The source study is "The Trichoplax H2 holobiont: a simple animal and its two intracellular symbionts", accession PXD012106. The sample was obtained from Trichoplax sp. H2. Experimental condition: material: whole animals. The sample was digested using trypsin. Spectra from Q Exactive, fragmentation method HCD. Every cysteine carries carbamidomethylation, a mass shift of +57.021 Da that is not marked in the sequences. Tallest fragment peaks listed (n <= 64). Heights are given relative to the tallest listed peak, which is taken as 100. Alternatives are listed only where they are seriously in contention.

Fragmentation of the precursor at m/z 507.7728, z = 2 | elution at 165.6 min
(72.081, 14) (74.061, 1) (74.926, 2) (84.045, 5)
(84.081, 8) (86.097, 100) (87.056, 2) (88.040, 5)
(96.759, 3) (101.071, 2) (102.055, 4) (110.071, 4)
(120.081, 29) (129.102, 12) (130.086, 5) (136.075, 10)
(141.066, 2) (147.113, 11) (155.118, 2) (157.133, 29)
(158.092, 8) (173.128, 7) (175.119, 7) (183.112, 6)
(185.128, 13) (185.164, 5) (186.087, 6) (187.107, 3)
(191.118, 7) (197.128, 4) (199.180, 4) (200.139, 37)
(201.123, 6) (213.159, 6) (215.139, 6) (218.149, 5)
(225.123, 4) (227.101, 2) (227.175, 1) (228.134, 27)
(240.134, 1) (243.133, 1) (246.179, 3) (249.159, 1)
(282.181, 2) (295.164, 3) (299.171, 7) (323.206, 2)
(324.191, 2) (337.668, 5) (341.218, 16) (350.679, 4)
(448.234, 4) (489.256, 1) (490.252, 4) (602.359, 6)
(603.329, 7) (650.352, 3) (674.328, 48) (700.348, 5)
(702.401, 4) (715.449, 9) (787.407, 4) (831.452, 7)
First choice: NLIPEICR
Estimated probability: 0.90
Other possibilities: nothing close
Formula: C43H75N13O13S
Theoretical neutral mass: 1013.5328 Da
Mass error: -1.7 ppm
Explained intensity: 51%
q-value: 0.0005
Neutral mass: 1013.531 Da
Peak assignments: 84.045: immonium E-H2O, 86.097: immonium L/I, 87.056: a1, 102.055: immonium E, 158.092: y1-NH3, 175.119: y1, 199.180: internal-LI-CO, 200.139: a2, 215.139: internal-EI-CO, 225.123: internal-EI-H2O, 227.101: internal-PE, 227.175: internal-LI, 228.134: b2, 243.133: internal-EI, 323.206: b3-H2O, 324.191: b3-NH3, 337.668: y5(2+), 341.218: b3, 448.234: y3, 674.328: y5, 787.407: y6